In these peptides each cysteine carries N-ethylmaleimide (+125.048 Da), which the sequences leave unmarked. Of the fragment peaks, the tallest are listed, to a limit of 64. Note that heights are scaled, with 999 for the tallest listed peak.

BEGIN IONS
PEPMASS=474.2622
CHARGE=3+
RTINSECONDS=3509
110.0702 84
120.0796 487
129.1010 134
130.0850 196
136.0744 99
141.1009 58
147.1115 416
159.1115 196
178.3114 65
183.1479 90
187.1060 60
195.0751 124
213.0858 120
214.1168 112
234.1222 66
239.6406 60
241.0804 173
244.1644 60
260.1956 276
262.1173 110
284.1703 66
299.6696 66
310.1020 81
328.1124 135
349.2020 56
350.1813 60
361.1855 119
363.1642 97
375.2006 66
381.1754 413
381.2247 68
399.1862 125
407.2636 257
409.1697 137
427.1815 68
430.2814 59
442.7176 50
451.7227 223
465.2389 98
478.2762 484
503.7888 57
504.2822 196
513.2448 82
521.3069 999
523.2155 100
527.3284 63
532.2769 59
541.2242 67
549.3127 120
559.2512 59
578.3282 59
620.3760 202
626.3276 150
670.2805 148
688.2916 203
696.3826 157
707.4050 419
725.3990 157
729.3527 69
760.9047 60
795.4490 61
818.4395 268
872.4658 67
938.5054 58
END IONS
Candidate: FDHLIVFAPPHK (confidence 99%)
Calculated mass: 1419.7663 Da; Precursor mass error: -1.1 ppm; Matched intensity: 29%; Neutral mass: 1419.765 Da; Order not shown by the fragments: F1-L4
Ion assignments:
  147.11 y1
  284.17 y2
  381.22 y3
  478.28 y4
  239.64 y4²⁺
  549.31 y5
  696.38 y6
  795.45 y7
  513.24 b4
  626.33 b5
  725.40 b6
  872.47 b7
  129.10 y1-H2O
  130.09 y1-NH3
  110.07 immonium H
  120.08 immonium F

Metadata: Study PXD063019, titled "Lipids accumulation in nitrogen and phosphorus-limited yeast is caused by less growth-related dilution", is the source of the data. The study's record names Yarrowia lipolytica and Rhodotorula toruloides. Conditions of this sample: strain: IFO0880; material: cells; method: label-free data-dependent acquisition, Orbitrap Fusion Lumos. Proteins were proteolysed with trypsin. Fragmented by HCD.